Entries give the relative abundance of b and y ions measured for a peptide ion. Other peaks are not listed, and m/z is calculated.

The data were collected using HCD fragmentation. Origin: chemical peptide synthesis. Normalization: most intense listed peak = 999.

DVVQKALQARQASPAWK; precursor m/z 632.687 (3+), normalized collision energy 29
147.1128 305 y1
215.1026 638 b2
314.1711 208 b3
333.1921 278 y2
404.2292 14 y3
442.2296 42 b4
472.2591 14 y8++
501.2820 166 y4
507.7776 42 y9++
555.3250 28 b10++
570.3246 42 b5
571.8069 83 y10++
588.3140 55 y5
619.3542 14 b11++
628.3489 264 y11++
641.3617 97 b6
654.8727 55 b12++
659.3511 28 y6
663.8675 763 y12++
698.3888 111 b13++
727.9150 999 y13++
754.4457 55 b7
782.4337 375 b15++
787.4097 28 y7
791.9443 833 y14++
841.4785 472 y15++
875.4734 83 b16++
1014.5479 28 y9

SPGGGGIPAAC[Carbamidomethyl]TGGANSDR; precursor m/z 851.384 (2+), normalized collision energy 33
175.1190 40 y1
185.0921 20 b2
242.1135 20 b3
299.1350 20 b4
356.1565 20 b5
413.1779 130 b6
491.2209 20 y4
526.2620 240 b7
588.7567 110 y12++
619.2794 10 y6
676.3009 40 y7
777.3486 40 y8
807.8681 30 y18++
937.3792 70 y9
1008.4163 80 y10
1079.4535 40 y11
1176.5062 999 y12
1289.5903 20 y13
1346.6117 20 y14
1403.6332 10 y15
1517.6761 20 y17

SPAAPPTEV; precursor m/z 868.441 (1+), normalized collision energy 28
256.1292 30 b3
327.1663 40 b4
424.2191 40 b5
445.2293 30 y4
542.2820 999 y5
613.3192 50 y6
622.3195 10 b7
751.3621 40 b8

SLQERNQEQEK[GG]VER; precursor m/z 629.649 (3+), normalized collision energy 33
175.1190 70 y1
201.1234 140 b2
304.1616 80 y2
329.1819 20 b3
364.6879 10 b6++
403.2299 110 y3
428.7172 20 b7++
493.2385 10 b8++
557.2678 40 b9++
614.3256 40 b5
621.7891 10 b10++
645.3679 140 y4
715.3608 100 y10++
728.3686 40 b6
774.4105 170 y5
779.8820 300 y11++
843.9113 999 y12++
856.4272 60 b7
900.4534 40 y13++
902.4690 170 y6
985.4697 100 b8
1031.5116 70 y7
1113.5283 40 b9
1242.5709 20 b10

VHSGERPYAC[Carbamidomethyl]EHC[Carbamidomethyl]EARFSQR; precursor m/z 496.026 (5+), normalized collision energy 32
175.1190 108 y1
237.1346 599 b2
324.1666 31 b3
333.6695 31 b6++
381.1881 61 b4
382.7117 569 y6++
390.2096 77 y3
397.5210 215 y9+++
447.2330 200 y7++
463.7276 15 b8++
493.8787 77 y11+++
499.2462 15 b9++
517.5577 77 y12+++
527.2484 999 y8++
537.2780 108 y4
571.9122 61 y13+++
579.2615 15 b10++
595.7778 738 y9++
604.2631 169 y14+++
643.7828 15 b11++
656.2968 46 y15+++
660.2991 230 y10++
696.3039 15 b17+++
699.3110 92 y16+++
712.3122 15 b12++
718.3182 246 y17+++
740.3145 215 y11++
747.3289 277 y18+++
763.3846 31 b7
775.8330 154 y12++
857.3647 92 y13++
905.8911 77 y14++

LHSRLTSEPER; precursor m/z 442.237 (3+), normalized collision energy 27
175.1190 64 y1
201.1108 21 y3++
251.1503 183 b2
354.7112 21 b6++
398.2272 32 b7++
401.2143 161 y3
462.7485 43 b8++
494.2645 21 y8++
530.2569 21 y4
537.7805 999 y9++
606.3100 365 y10++
617.2889 43 y5
718.3366 11 y6
924.4897 11 b8

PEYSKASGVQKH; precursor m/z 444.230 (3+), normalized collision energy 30
156.0768 999 y1
227.1026 539 b2
284.1717 70 y2
284.6637 40 y5++
328.1797 120 y6++
338.6687 90 b6++
363.6983 60 y7++
382.1847 30 b7++
390.1660 120 b3
412.2303 60 y3
427.7458 90 y8++
471.2618 270 y9++
477.1980 50 b4
511.2987 30 y4
552.7935 539 y10++
568.3202 80 y5
588.3064 60 b11++
605.2930 60 b5
617.3148 519 y11++
655.3522 270 y6
676.3301 30 b6
726.3893 160 y7
854.4843 30 y8
919.4520 30 b9
941.5163 50 y9
1047.5105 40 b10